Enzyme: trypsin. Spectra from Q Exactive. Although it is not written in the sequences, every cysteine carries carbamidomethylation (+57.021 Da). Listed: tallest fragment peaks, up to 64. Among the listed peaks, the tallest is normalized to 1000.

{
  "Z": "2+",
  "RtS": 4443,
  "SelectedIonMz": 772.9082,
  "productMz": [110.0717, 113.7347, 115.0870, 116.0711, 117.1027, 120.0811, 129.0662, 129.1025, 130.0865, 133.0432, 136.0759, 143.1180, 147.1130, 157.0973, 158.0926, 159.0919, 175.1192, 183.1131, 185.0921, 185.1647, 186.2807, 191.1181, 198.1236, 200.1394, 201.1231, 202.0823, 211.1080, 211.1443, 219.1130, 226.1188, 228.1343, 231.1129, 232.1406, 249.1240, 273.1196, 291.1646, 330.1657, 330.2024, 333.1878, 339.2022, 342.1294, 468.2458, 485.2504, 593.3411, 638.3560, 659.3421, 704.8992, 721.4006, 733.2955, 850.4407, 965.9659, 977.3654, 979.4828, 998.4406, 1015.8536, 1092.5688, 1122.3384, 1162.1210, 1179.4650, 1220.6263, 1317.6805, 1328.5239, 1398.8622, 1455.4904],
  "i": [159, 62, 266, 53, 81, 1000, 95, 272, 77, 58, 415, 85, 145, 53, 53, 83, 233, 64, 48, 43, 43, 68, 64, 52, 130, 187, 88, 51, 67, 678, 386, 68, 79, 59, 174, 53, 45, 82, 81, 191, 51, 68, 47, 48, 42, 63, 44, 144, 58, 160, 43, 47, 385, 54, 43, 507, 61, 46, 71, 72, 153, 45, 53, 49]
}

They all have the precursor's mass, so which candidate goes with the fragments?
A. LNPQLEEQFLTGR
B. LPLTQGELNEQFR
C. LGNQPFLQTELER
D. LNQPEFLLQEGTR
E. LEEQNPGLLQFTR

(A)
A count of matched b and y ions gives 12 for A, 2 for B, 1 for C, 6 for D and 1 for E.

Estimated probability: 0.99
Annotated peaks: 175.1192 -> y1, 232.1406 -> y2, 333.1878 -> y3, 593.3411 -> y5, 721.4006 -> y6, 850.4407 -> y7, 979.4828 -> y8, 1092.5688 -> y9, 1220.6263 -> y10, 1317.6805 -> y11, 659.3421 -> y11++, 228.1343 -> b2, 158.0926 -> y1-NH3, 211.1080 -> b2-NH3, 200.1394 -> a2, 198.1236 -> int. PQ-CO, 226.1188 -> int. PQ, 339.2022 -> int. PQL, 468.2458 -> int. PQLE, 120.0811 -> imm. F